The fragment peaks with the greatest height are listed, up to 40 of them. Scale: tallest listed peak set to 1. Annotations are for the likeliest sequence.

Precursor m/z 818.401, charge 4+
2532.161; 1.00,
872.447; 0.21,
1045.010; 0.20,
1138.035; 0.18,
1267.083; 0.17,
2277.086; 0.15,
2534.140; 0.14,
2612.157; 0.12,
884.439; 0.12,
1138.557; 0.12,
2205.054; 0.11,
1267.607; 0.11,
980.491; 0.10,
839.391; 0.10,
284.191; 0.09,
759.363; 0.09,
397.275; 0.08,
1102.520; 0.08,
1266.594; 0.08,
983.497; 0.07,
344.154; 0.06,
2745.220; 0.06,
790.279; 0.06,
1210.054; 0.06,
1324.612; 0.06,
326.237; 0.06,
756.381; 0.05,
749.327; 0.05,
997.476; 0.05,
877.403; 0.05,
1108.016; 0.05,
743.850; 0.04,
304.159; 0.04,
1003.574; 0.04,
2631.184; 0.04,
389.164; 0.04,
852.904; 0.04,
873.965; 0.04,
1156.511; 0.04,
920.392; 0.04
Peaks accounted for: {"304.159": "y2", "397.275": "b4", "756.381": "y6", "872.447": "y14^2", "884.439": "y7", "980.491": "y16^2", "983.497": "y8", "1045.010": "y17^2", "1102.520": "y18^2", "1138.035": "y19^2", "1266.594": "y21^2", "2532.161": "y21"}
Match: ALVLLDNPC[Carbamidomethyl]ADETDYRQEALVQMAHLER (confidence 90%)
Modifications: carbamidomethylation on C9
Chemical formula: C139H224N40O47S2
Source protein: Leucine-rich repeat-containing protein 23 (Lrrc23, O35125)
Protein's organism: Mus musculus

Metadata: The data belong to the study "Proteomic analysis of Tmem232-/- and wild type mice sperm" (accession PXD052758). Derived from Mus musculus. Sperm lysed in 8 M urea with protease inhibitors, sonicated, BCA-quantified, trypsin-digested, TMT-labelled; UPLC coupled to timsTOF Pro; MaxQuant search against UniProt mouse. The sample: material: sperm from caudal epididymis; time: 8 weeks old; multiplexed genotypes: Tmem232 knockout and wild type. enzyme=trypsin. What were the spectra measured on? timsTOF Pro. Charge deconvolution was applied to those fragments whose charge was readable.